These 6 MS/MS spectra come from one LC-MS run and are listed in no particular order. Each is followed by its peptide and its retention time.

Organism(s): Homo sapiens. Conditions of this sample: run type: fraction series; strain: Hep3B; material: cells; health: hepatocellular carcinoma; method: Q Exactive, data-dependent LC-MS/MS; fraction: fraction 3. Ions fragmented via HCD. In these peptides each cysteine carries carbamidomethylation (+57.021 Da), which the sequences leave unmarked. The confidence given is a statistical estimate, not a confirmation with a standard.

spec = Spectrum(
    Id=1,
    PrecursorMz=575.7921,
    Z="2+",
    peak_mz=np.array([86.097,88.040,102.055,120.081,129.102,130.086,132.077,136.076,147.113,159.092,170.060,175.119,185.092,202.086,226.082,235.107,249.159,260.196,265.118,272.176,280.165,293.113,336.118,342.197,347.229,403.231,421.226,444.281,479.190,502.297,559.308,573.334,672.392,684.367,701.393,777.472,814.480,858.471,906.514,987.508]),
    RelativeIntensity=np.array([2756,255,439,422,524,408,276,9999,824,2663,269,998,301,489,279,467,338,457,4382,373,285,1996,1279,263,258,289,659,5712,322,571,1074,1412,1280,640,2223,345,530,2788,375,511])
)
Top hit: YEWLDPSIK
How sure: very strong
Fragment matches: {"136.076": "imm(Y)", "444.281": "y4", "265.118": "a2", "858.471": "y7", "86.097": "imm(L/I)", "159.092": "imm(W)", "293.113": "b2", "672.392": "y6", "559.308": "y5", "147.113": "y1", "421.226": "y7-NH3^2", "129.102": "y1-H2O", "987.508": "y8", "260.196": "y2", "102.055": "imm(E)", "130.086": "y1-NH3", "479.190": "b3", "185.092": "internal PS", "347.229": "y3", "88.040": "imm(D)"}
Elution time: 34.6 minutes

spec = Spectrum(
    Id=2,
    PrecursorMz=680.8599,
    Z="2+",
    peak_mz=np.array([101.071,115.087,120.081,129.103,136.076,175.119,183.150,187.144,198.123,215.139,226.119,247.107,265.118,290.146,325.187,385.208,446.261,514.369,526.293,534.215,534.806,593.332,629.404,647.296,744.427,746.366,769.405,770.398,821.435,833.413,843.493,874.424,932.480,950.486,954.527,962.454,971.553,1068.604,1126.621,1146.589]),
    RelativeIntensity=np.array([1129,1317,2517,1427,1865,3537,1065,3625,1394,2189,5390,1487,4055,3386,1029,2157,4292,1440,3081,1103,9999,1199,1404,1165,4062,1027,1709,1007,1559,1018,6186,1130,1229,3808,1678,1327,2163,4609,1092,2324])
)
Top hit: EYPQVDDLLLR
How sure: very strong
Fragment matches: {"534.806": "y9^2", "843.493": "y7", "226.119": "internal PQ", "1068.604": "y9", "744.427": "y6", "265.118": "a2", "175.119": "y1", "526.293": "y9-NH3^2", "971.553": "y8", "136.076": "imm(Y)", "954.527": "y8-NH3", "514.369": "y4", "629.404": "y5", "198.123": "internal PQ-CO", "101.071": "imm(Q)", "325.187": "internal PQV"}
Elution time: 39.3 minutes

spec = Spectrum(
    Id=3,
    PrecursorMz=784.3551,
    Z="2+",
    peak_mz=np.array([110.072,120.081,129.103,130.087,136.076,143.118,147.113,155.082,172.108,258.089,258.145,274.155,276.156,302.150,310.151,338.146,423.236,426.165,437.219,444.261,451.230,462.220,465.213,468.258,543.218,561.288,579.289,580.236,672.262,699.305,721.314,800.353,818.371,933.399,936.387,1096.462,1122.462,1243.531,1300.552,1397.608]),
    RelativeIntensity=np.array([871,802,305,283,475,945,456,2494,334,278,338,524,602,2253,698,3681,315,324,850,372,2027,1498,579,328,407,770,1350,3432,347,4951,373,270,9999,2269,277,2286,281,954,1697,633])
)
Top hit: GLPGFYDPCVGEEK
How sure: very strong
Fragment matches: {"818.371": "y7", "699.305": "y12^2", "155.082": "internal PG", "1096.462": "y9", "933.399": "y8", "302.150": "internal PGF", "1300.552": "y11", "462.220": "y4", "1243.531": "y10", "143.118": "a2", "120.081": "imm(F)", "561.288": "y5", "1397.608": "y12", "276.156": "y2", "465.213": "internal PGFY", "136.076": "imm(Y)", "147.113": "y1", "721.314": "y6", "672.262": "internal PCVGEE", "258.145": "y2-H2O", "426.165": "internal FYD", "129.103": "y1-H2O", "130.087": "y1-NH3", "258.089": "internal PC", "800.353": "y7-H2O"}
Elution time: 33.0 minutes

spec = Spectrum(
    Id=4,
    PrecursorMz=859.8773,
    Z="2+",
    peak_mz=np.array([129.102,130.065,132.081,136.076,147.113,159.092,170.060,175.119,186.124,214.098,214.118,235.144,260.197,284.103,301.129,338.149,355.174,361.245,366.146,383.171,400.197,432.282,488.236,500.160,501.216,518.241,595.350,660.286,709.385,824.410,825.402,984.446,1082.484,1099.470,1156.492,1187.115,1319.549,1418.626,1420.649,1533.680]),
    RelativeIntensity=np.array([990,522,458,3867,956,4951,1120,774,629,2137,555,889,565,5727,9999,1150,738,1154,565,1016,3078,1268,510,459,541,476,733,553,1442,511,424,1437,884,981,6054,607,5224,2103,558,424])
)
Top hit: WNVYGDCDNYATLK
How sure: very strong
Fragment matches: {"301.129": "b2", "1156.492": "y10", "284.103": "b2-NH3", "1319.549": "y11", "159.092": "imm(W)", "136.076": "imm(Y)", "400.197": "b3", "1418.626": "y12", "709.385": "y6", "984.446": "y8", "432.282": "y4", "361.245": "y3", "383.171": "b3-NH3", "129.102": "y1-H2O", "1099.470": "y9", "147.113": "y1", "595.350": "y5", "186.124": "internal NV-CO", "260.197": "y2", "214.118": "internal NV", "660.286": "y11^2", "824.410": "y7"}
Elution time: 31.3 minutes

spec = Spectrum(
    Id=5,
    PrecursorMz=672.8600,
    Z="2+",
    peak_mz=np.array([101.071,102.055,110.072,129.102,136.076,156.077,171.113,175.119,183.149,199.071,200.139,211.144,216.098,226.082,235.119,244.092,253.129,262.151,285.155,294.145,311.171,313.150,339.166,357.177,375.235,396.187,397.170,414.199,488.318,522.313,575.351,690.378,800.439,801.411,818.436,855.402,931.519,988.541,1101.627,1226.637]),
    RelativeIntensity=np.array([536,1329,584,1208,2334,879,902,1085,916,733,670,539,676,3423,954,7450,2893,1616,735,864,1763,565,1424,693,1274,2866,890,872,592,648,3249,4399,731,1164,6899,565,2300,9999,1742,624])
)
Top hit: ENIGLQDSLLSR
How sure: very strong
Fragment matches: {"988.541": "y9", "244.092": "b2", "818.436": "y7", "690.378": "y6", "226.082": "b2-H2O", "575.351": "y5", "396.187": "b4-H2O", "931.519": "y8", "1101.627": "y10", "262.151": "y2", "339.166": "b3-H2O", "102.055": "a1", "375.235": "y3", "801.411": "y7-NH3", "175.119": "y1", "171.113": "internal IG", "397.170": "b4-NH3", "414.199": "b4", "285.155": "internal NIG", "357.177": "b3", "216.098": "a2", "488.318": "y4", "101.071": "imm(Q)"}
Elution time: 32.0 minutes

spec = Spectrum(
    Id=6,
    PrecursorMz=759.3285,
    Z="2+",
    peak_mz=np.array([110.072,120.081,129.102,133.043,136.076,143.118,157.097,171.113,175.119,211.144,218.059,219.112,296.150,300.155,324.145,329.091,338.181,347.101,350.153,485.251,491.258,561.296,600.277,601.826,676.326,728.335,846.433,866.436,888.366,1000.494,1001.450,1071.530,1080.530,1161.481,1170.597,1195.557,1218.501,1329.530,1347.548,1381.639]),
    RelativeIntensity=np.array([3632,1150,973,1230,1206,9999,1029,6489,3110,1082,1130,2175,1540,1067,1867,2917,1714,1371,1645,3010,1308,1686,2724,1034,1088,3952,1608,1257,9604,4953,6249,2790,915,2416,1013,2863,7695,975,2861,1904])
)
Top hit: GLEGCLCQDFYR
How sure: very strong
Fragment matches: {"143.118": "a2", "888.366": "y6", "1218.501": "y9", "171.113": "b2", "1001.450": "y7", "728.335": "y5", "175.119": "y1", "485.251": "y3", "329.091": "internal EGC-H2O", "1347.548": "y10", "600.277": "y4", "1161.481": "y8", "338.181": "y2", "347.101": "internal EGC", "133.043": "imm(C(cam))", "136.076": "imm(Y)", "120.081": "imm(F)", "218.059": "internal GC", "300.155": "b3", "1329.530": "y10-H2O"}
Elution time: 33.2 minutes